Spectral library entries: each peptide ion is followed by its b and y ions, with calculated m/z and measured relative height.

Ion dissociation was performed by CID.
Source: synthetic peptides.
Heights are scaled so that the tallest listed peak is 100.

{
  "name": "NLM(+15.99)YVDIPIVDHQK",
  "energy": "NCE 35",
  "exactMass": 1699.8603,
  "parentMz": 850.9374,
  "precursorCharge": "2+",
  "msms": {"1554.762": [6, "b13"], "1473.741": [2, "y12"], "1426.703": [4, "b12"], "1326.705": [15, "y11"], "1289.645": [1, "b11"], "1174.618": [8, "b10"], "1163.642": [18, "y10"], "1075.549": [7, "b9"], "1064.573": [38, "y9"], "962.465": [3, "b8"], "949.547": [27, "y8"], "865.412": [26, "b7"], "836.462": [100, "y7"], "793.916": [23, "y13 2+"], "752.328": [44, "b6"], "739.410": [8, "y6"], "737.374": [51, "y12 2+"], "637.301": [20, "b5"], "626.326": [15, "y5"], "582.325": [7, "y10 2+"], "538.233": [12, "b4"], "527.257": [13, "y4"], "475.277": [7, "y8 2+"], "418.735": [5, "y7 2+"], "412.230": [9, "y3"], "375.170": [12, "b3"], "275.171": [2, "y2"]}
}

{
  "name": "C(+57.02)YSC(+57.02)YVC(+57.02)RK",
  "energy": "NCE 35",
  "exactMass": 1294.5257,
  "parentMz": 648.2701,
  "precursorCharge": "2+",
  "msms": {"1149.427": [9, "b8"], "1135.502": [3, "y8"], "993.326": [1, "b7"], "972.439": [100, "y7"], "885.407": [38, "y6"], "833.296": [4, "b6"], "734.227": [4, "b5"], "725.376": [36, "y5"], "575.217": [11, "b8 2+"], "571.164": [4, "b4"], "568.255": [18, "y8 2+"], "562.313": [34, "y4"], "486.723": [34, "y7 2+"], "463.245": [35, "y3"], "443.207": [5, "y6 2+"], "411.133": [22, "b3"], "363.192": [1, "y5 2+"], "324.101": [17, "b2"], "303.214": [8, "y2"], "281.660": [1, "y4 2+"]}
}

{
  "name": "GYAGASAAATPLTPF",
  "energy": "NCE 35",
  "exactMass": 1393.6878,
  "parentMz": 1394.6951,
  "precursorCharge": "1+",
  "msms": {"1229.616": [3, "b14"], "1174.610": [2, "y13"], "1132.563": [100, "b13"], "1103.573": [2, "y12"], "1046.552": [1, "y11"], "1031.516": [17, "b12"], "975.515": [2, "y10"], "918.432": [2, "b11"], "888.483": [2, "y9"], "821.379": [44, "b10"], "817.445": [3, "y8"], "746.408": [4, "y7"], "720.331": [6, "b9"], "675.371": [19, "y6"], "649.294": [3, "b8"], "578.257": [2, "b7"], "574.324": [23, "y5"], "507.220": [1, "b6"], "477.271": [1, "y4"], "420.188": [1, "b5"]}
}

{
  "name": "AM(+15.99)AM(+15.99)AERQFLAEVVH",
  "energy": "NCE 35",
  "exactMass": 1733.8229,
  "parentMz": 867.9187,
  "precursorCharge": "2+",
  "msms": {"1579.761": [76, "b14"], "1516.758": [49, "y13"], "1480.692": [43, "b13"], "1445.721": [1, "y12"], "1381.624": [19, "b12"], "1298.685": [2, "y11"], "1252.581": [17, "b11"], "1227.648": [1, "y10"], "1181.544": [25, "b10"], "1098.605": [10, "y9"], "1068.460": [13, "b9"], "942.504": [2, "y8"], "921.392": [5, "b8"], "832.400": [5, "y14 2+"], "814.446": [5, "y7"], "793.333": [9, "b7"], "790.384": [19, "b14 2+"], "758.882": [13, "y13 2+"], "740.850": [60, "b13 2+"], "723.364": [4, "y12 2+"], "691.316": [100, "b12 2+"], "667.377": [14, "y6"], "637.232": [4, "b6"], "626.794": [27, "b11 2+"], "591.276": [23, "b10 2+"], "554.293": [17, "y5"], "534.734": [4, "b9 2+"], "508.189": [1, "b5"], "483.256": [12, "y4"], "461.199": [1, "b8 2+"], "437.152": [1, "b4"], "397.170": [1, "b7 2+"], "354.214": [15, "y3"], "290.117": [1, "b3"], "255.145": [11, "y2"]}
}

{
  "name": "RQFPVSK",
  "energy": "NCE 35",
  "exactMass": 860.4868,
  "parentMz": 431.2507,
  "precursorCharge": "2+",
  "msms": {"715.389": [49, "b6"], "705.393": [6, "y6"], "628.357": [100, "b5"], "577.334": [5, "y5"], "529.288": [32, "b4"], "432.235": [1, "b3"], "358.198": [13, "b6 2+"], "353.200": [34, "y6 2+"], "333.213": [7, "y3"], "289.171": [4, "y5 2+"], "285.167": [8, "b2"], "265.148": [7, "b4 2+"], "234.145": [43, "y2"], "147.113": [19, "y1"]}
}

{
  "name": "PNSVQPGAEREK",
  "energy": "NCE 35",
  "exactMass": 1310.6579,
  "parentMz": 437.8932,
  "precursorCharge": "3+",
  "msms": {"1013.537": [1, "y9"], "914.469": [1, "y8"], "880.416": [1, "b9"], "786.410": [20, "y7"], "751.373": [1, "b8"], "689.358": [4, "y6"], "680.336": [3, "b7"], "632.336": [5, "y5"], "623.315": [1, "b6"], "607.810": [51, "y11 2+"], "583.283": [11, "b11 2+"], "561.299": [5, "y4"], "550.788": [57, "y10 2+"], "526.262": [15, "b5"], "518.762": [1, "b10 2+"], "507.272": [6, "y9 2+"], "457.738": [5, "y8 2+"], "432.257": [100, "y3"], "398.203": [8, "b4"], "393.709": [53, "y7 2+"], "345.182": [1, "y6 2+"], "316.672": [3, "y5 2+"], "299.135": [3, "b3"], "281.153": [1, "y4 2+"], "276.155": [4, "y2"], "216.632": [4, "y3 2+"], "212.103": [9, "b2"], "147.113": [3, "y1"]}
}

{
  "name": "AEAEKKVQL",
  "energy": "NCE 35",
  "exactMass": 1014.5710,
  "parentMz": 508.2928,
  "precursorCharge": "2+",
  "msms": {"944.541": [1, "y8"], "884.484": [1, "b8"], "815.499": [24, "y7"], "756.425": [14, "b7"], "744.461": [10, "y6"], "657.357": [5, "b6"], "615.419": [22, "y5"], "529.262": [1, "b5"], "487.324": [10, "y4"], "472.774": [12, "y8 2+"], "442.745": [9, "b8 2+"], "408.253": [100, "y7 2+"], "401.167": [8, "b4"], "378.716": [1, "b7 2+"], "372.734": [4, "y6 2+"], "359.229": [3, "y3"], "329.182": [1, "b6 2+"], "308.213": [2, "y5 2+"], "272.124": [6, "b3"], "260.160": [4, "y2"], "244.166": [1, "y4 2+"], "201.087": [27, "b2"]}
}

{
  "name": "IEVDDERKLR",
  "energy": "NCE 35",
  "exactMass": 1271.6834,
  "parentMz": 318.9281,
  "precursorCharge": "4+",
  "msms": {"701.442": [1, "y5"], "701.299": [1, "b6"], "580.307": [1, "y9 2+"], "572.399": [11, "y4"], "572.256": [11, "b5"], "515.786": [1, "y8 2+"], "493.251": [1, "b8 2+"], "466.251": [44, "y7 2+"], "457.229": [7, "b4"], "429.204": [2, "b7 2+"], "416.298": [8, "y3"], "408.738": [13, "y6 2+"], "387.207": [14, "y9 3+"], "366.865": [1, "b9 3+"], "351.224": [23, "y5 2+"], "344.193": [100, "y8 3+"], "342.202": [5, "b3"], "311.170": [1, "y7 3+"], "288.203": [4, "y2"], "286.703": [11, "y4 2+"], "272.828": [41, "y6 3+"], "243.134": [16, "b2"], "234.485": [83, "y5 3+"], "208.653": [1, "y3 2+"], "191.471": [24, "y4 3+"], "175.119": [3, "y1"], "144.605": [1, "y2 2+"], "139.438": [1, "y3 3+"]}
}

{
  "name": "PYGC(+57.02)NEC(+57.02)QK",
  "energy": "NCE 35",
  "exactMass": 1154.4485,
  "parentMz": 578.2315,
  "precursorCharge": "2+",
  "msms": {"1058.403": [21, "y8"], "1009.350": [5, "b8"], "895.340": [100, "y7"], "881.292": [2, "b7"], "838.318": [9, "y6"], "721.261": [11, "b6"], "678.288": [10, "y5"], "592.218": [2, "b5"], "564.245": [20, "y4"], "529.705": [21, "y8 2+"], "478.175": [9, "b4"], "448.173": [2, "y7 2+"], "435.202": [16, "y3"], "419.663": [2, "y6 2+"], "318.145": [7, "b3"], "282.626": [1, "y4 2+"], "275.171": [1, "y2"], "261.123": [21, "b2"]}
}

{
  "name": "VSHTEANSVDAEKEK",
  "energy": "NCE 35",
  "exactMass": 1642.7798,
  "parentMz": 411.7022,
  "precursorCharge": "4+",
  "msms": {"1111.501": [1, "b11"], "1040.464": [1, "b10"], "925.437": [1, "b9"], "905.457": [1, "y8"], "826.369": [1, "b8"], "818.425": [1, "y7"], "749.344": [1, "b14 2+"], "739.337": [1, "b7"], "729.347": [1, "y13 2+"], "719.357": [6, "y6"], "684.823": [1, "b13 2+"], "660.818": [2, "y12 2+"], "625.294": [2, "b6"], "620.776": [1, "b12 2+"], "610.294": [1, "y11 2+"], "604.330": [3, "y5"], "556.254": [1, "b11 2+"], "554.257": [2, "b5"], "545.772": [5, "y10 2+"], "533.293": [2, "y4"], "520.736": [2, "b10 2+"], "515.578": [100, "y14 3+"], "486.567": [3, "y13 3+"], "463.222": [2, "b9 2+"], "453.232": [26, "y8 2+"], "440.881": [3, "y12 3+"], "425.214": [1, "b4"], "407.198": [1, "y11 3+"], "370.172": [3, "b7 2+"], "364.184": [2, "y10 3+"], "360.182": [6, "y6 2+"], "340.505": [3, "y9 3+"], "324.167": [2, "b3"], "313.151": [3, "b6 2+"], "302.669": [12, "y5 2+"], "302.491": [1, "y8 3+"], "277.632": [3, "b5 2+"], "276.155": [2, "y2"], "273.480": [1, "y7 3+"], "267.150": [1, "y4 2+"], "240.457": [2, "y6 3+"], "213.111": [1, "b4 2+"], "202.629": [1, "y3 2+"], "202.115": [1, "y5 3+"], "187.108": [2, "b2"], "178.436": [1, "y4 3+"], "162.587": [1, "b3 2+"], "147.113": [1, "y1"], "138.581": [1, "y2 2+"], "135.422": [1, "y3 3+"]}
}

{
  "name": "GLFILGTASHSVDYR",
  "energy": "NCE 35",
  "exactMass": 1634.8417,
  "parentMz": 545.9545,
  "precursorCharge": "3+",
  "msms": {"1205.591": [1, "y11"], "1183.647": [1, "b12"], "1084.579": [1, "b11"], "997.547": [1, "b10"], "934.438": [1, "y8"], "863.401": [2, "y7"], "860.488": [5, "b9"], "776.369": [5, "y6"], "773.456": [4, "b8"], "733.375": [98, "y13 2+"], "731.372": [1, "b14 2+"], "702.419": [4, "b7"], "659.841": [56, "y12 2+"], "649.841": [10, "b13 2+"], "639.310": [18, "y5"], "603.299": [90, "y11 2+"], "601.371": [10, "b6"], "592.327": [19, "b12 2+"], "552.278": [2, "y4"], "542.793": [1, "b11 2+"], "518.246": [31, "y9 2+"], "499.277": [14, "b10 2+"], "467.723": [18, "y8 2+"], "453.209": [29, "y3"], "432.204": [38, "y7 2+"], "431.265": [71, "b4"], "338.182": [100, "y2"], "320.158": [1, "y5 2+"], "318.181": [29, "b3"], "276.642": [1, "y4 2+"], "227.108": [1, "y3 2+"], "175.119": [2, "y1"], "171.113": [5, "b2"]}
}

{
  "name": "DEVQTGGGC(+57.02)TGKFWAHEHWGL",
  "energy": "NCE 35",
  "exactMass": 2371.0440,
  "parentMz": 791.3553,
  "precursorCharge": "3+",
  "msms": {"1594.695": [1, "b15"], "1523.658": [1, "b14"], "1468.712": [1, "y12"], "1367.664": [1, "y11"], "1337.579": [1, "b13"], "1310.643": [1, "y10"], "1190.511": [1, "b12"], "1182.548": [2, "y9"], "1120.982": [1, "b20 2+"], "1092.471": [4, "b19 2+"], "1064.495": [22, "y19 2+"], "1062.416": [1, "b11"], "1035.479": [4, "y8"], "1014.960": [46, "y18 2+"], "999.432": [35, "b18 2+"], "950.931": [100, "y17 2+"], "930.902": [2, "b17 2+"], "904.346": [1, "b9"], "900.407": [74, "y16 2+"], "871.896": [22, "y15 2+"], "866.381": [4, "b16 2+"], "849.400": [6, "y7"], "843.386": [7, "y14 2+"], "814.875": [1, "y13 2+"], "778.363": [6, "y6"], "762.333": [4, "b14 2+"], "744.316": [2, "b8"], "734.860": [8, "y12 2+"], "687.294": [2, "b7"], "684.336": [2, "y11 2+"], "669.293": [3, "b13 2+"], "655.825": [1, "y10 2+"], "641.304": [8, "y5"], "630.273": [2, "b6"], "591.778": [1, "y9 2+"], "573.251": [6, "b5"], "518.243": [2, "y8 2+"], "512.262": [3, "y4"], "472.204": [3, "b4"], "425.204": [1, "y7 2+"], "389.685": [1, "y6 2+"], "375.203": [6, "y3"], "344.145": [7, "b3"], "321.156": [1, "y5 2+"], "245.077": [11, "b2"]}
}